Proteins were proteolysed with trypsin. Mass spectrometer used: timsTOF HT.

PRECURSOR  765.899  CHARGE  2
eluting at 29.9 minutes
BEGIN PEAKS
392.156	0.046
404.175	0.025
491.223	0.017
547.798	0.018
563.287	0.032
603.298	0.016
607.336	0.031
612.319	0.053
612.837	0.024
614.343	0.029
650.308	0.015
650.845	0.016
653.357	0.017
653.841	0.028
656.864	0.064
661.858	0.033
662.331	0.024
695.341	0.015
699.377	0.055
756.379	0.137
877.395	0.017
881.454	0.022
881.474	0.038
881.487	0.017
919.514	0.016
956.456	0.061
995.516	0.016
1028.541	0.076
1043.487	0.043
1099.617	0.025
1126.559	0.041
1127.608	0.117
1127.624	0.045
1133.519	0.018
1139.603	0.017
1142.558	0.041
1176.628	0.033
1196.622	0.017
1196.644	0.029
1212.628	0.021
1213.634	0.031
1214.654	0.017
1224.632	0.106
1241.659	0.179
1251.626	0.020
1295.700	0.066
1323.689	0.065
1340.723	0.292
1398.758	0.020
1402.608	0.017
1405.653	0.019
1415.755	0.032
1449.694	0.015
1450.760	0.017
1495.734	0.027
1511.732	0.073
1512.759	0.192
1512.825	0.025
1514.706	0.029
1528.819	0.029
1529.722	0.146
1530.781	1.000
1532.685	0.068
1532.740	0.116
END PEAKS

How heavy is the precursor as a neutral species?
Evaluating 2 × (m/z − 1.00728) gives 1529.783 Da.

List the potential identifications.
  KPSPDKEVFVNVGD - secure, 99%

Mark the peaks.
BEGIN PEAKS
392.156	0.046 [?]
404.175	0.025 [y4]
491.223	0.017 [?]
547.798	0.018 [?]
563.287	0.032 [?]
603.298	0.016 [?]
607.336	0.031 [?]
612.319	0.053 [b11-H2O++]
612.837	0.024 [?]
614.343	0.029 [?]
650.308	0.015 [y6]
650.845	0.016 [?]
653.357	0.017 [b6]
653.841	0.028 [?]
656.864	0.064 [?]
661.858	0.033 [b12-H2O++]
662.331	0.024 [?]
695.341	0.015 [?]
699.377	0.055 [b13++]
756.379	0.137 [?]
877.395	0.017 [?]
881.454	0.022 [?]
881.474	0.038 [b8]
881.487	0.017 [?]
919.514	0.016 [?]
956.456	0.061 [?]
995.516	0.016 [?]
1028.541	0.076 [b9]
1043.487	0.043 [?]
1099.617	0.025 [a10]
1126.559	0.041 [?]
1127.608	0.117 [b10]
1127.624	0.045 [?]
1133.519	0.018 [?]
1139.603	0.017 [?]
1142.558	0.041 [?]
1176.628	0.033 [?]
1196.622	0.017 [?]
1196.644	0.029 [?]
1212.628	0.021 [?]
1213.634	0.031 [?]
1214.654	0.017 [?]
1224.632	0.106 [b11-NH3]
1241.659	0.179 [b11]
1251.626	0.020 [?]
1295.700	0.066 [?]
1323.689	0.065 [b12-NH3]
1340.723	0.292 [b12]
1398.758	0.020 [?]
1402.608	0.017 [?]
1405.653	0.019 [?]
1415.755	0.032 [?]
1449.694	0.015 [?]
1450.760	0.017 [?]
1495.734	0.027 [?]
1511.732	0.073 [?]
1512.759	0.192 [?]
1512.825	0.025 [?]
1514.706	0.029 [?]
1528.819	0.029 [?]
1529.722	0.146 [?]
1530.781	1.000 [precursor]
1532.685	0.068 [?]
1532.740	0.116 [?]
END PEAKS

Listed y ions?
y4 and y6.

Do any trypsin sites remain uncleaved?
Missed cleavage count: 1; located after K6.

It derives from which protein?
Biotin carboxyl carrier protein of acetyl-CoA carboxylase (accB, A0A3M7L821), residues 97 to 110.